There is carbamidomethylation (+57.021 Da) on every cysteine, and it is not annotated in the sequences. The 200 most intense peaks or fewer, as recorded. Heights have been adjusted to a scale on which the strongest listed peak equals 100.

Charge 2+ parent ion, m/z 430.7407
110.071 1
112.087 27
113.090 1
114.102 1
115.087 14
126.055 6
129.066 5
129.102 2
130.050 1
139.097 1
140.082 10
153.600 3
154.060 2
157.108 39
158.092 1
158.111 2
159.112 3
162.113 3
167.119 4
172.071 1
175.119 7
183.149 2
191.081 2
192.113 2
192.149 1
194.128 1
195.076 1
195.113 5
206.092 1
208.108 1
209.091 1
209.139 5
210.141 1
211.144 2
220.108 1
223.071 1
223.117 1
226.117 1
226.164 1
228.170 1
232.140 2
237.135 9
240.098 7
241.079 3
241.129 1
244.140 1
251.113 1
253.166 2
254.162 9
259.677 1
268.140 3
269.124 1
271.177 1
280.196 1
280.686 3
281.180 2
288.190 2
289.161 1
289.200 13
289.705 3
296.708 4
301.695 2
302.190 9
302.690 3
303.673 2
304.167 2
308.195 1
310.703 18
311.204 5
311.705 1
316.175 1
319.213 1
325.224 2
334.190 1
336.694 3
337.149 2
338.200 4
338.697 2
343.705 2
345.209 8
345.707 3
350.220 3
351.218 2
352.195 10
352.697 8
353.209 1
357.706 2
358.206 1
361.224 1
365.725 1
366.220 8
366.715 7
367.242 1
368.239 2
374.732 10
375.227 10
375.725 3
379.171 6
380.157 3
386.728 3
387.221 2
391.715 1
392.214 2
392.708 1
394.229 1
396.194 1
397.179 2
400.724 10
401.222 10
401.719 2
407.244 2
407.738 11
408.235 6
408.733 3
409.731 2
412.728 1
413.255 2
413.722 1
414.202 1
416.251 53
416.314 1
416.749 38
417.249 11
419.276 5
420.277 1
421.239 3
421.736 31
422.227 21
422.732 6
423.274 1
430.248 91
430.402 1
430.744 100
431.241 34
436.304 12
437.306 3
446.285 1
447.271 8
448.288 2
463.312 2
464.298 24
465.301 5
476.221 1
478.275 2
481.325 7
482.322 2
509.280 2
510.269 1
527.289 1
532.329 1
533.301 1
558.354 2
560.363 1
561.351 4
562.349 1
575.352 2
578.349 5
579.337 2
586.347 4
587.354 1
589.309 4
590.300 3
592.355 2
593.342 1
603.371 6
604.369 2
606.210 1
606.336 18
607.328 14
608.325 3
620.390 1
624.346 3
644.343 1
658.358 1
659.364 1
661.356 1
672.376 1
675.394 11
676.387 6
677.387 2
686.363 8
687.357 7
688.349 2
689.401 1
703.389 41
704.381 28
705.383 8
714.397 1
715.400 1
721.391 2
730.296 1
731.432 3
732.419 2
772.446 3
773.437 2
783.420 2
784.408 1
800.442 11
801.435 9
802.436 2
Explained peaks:
ion	m/z
y1 +R	175.119
y4 +YTA	510.269
y5 +P	607.328
y5^2	304.167
y6 +P	704.381
b2 +RP	254.162
b3 +P	351.218
b6 +YTA	686.363
y1-H2O	157.108
y1-NH3	158.092
y5-H2O	589.309
y5-NH3	590.300
y6-NH3	687.357
b2-NH3	237.135
b3-NH3	334.190
p-H2O^2	421.736
p-NH3^2	422.227
p^2	430.744
immonium R-NH3	112.087
immonium R-NH3 iso1	113.090
y1-H2O iso1	158.111
p-NH3^2 iso1	422.732
y6 iso1	705.383
Rank 1: RPPYTAR (prob. 0.80); else another sequence or form (prob. 0.20)
Precursor neutral mass: 859.467 Da

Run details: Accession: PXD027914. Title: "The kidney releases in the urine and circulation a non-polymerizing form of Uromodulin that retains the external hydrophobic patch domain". The sample analysed here came from Homo sapiens. The study asks whether a non-polymerizing form of uromodulin that keeps the external hydrophobic patch (THP+EHP) exists in urine and serum. Uromodulin was immunoprecipitated from human urine (after removing polymerizing THP) or from serum and digested with trypsin or chymotrypsin to map its C terminus by LC-MS/MS with different fragmentation modes. Conditions of this sample: material: urine; method: Orbitrap Exploris 480, FAIMS 3 compensation voltages, 180 min gradient. The peptides result from digestion with trypsin. The experiment used HCD for fragmentation.